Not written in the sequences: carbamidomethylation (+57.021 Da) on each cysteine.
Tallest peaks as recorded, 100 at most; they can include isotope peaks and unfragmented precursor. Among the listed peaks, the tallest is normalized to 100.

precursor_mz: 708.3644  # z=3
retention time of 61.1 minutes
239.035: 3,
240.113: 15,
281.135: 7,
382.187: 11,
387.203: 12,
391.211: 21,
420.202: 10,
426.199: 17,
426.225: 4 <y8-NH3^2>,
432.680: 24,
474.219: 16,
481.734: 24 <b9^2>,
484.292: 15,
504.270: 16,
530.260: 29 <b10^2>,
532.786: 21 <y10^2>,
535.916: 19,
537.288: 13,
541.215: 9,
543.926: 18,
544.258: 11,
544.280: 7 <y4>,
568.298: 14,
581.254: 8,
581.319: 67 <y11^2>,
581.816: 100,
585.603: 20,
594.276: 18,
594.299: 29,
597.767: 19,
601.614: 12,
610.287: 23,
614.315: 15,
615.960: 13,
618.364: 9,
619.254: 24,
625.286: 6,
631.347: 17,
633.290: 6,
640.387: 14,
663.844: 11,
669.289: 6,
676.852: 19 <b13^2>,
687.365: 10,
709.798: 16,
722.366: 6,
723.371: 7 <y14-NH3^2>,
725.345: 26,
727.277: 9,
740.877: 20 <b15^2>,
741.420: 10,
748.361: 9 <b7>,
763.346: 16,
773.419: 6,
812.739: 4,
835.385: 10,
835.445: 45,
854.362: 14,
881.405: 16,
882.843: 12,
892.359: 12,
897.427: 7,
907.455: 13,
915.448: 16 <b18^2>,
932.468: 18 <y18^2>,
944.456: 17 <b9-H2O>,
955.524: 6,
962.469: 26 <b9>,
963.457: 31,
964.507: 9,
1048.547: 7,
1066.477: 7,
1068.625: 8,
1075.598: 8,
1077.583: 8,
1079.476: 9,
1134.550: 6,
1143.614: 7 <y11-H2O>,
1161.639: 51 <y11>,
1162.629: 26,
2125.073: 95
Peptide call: KMAQTTSDVPIT[Dehydrated]PAGVYSFK
How sure: very low
Not ruled out: none

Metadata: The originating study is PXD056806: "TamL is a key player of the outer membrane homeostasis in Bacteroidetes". Sample species: Flavobacterium johnsoniae. Sample conditions: medium: CYE medium. For digestion, trypsin was used. Recorded on timsTOF Pro.